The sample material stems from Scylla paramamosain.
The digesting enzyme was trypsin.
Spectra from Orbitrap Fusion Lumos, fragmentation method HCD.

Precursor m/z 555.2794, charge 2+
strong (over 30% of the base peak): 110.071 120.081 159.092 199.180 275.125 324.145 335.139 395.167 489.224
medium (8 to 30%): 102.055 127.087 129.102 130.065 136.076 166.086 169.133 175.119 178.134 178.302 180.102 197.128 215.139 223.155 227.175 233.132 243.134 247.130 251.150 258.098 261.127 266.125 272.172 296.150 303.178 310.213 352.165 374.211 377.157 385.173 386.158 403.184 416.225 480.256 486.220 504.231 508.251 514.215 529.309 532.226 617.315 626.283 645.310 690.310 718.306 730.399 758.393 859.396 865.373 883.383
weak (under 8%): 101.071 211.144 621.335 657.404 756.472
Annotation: y1 +F at 166.086, y2 +W at 352.165, y3 +H at 489.224, y4 +H at 626.283, y6 +EQ at 883.383, b2 +LL at 227.175, b5 +EQH at 621.335, b6 +H at 758.393, y6-H2O at 865.373, a2 at 199.180, a6 at 730.399, internal-EQH-H2O at 377.157, internal-EQH at 395.167, internal-QHH at 403.184, internal-LEQH at 508.251, internal-EQHH at 532.226, immonium Q at 101.071, immonium E at 102.055, immonium H at 110.071, immonium F at 120.081, immonium W at 159.092
ID: LLEQHHWF (prob. 0.70)